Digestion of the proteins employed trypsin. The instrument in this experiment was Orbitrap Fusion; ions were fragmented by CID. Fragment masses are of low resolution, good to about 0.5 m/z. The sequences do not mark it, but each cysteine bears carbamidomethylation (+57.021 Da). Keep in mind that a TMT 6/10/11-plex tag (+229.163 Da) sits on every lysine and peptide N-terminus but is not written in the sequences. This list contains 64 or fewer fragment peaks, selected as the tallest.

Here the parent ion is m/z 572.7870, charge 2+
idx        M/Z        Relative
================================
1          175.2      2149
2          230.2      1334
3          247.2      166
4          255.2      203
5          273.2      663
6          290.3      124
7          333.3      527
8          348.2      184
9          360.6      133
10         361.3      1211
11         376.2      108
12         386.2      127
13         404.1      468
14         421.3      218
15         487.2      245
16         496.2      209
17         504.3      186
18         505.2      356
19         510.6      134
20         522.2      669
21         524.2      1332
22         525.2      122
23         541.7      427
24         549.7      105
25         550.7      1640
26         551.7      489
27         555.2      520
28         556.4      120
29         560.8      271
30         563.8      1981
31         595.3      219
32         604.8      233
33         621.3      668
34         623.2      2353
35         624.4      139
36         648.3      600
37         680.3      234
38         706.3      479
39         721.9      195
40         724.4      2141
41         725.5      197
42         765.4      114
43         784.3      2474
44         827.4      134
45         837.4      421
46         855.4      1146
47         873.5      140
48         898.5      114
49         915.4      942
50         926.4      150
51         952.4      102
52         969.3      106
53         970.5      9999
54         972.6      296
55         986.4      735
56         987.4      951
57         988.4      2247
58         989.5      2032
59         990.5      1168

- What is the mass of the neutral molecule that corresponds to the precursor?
  Result 1143.559 Da; calc: (m/z − 1.00728) × 2.

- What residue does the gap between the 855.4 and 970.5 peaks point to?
  gap=115.1; residue=aspartate (D); residue mass=115.0

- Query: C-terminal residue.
  Arginine, i.e. R.

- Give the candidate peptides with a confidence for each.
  {"MYVTMDR": "very high, 99%"}

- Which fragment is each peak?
  970.5: b6
784.3: y6
623.2: b3
175.2: y1
724.4: b4
563.8: precursor-H2O++
524.2: b2
361.3: b1
855.4: b5
522.2: y4
621.3: y5
273.2: y2-NH3
333.3: a1
706.3: b4-H2O
404.1: y3-NH3
837.4: b5-H2O
505.2: y4-NH3
595.3: a3
421.3: y3
496.2: a2
725.5: b4 13C
624.4: b3 13C
525.2: b2 13C

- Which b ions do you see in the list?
  b1, b2, b3, b4, b5 and b6.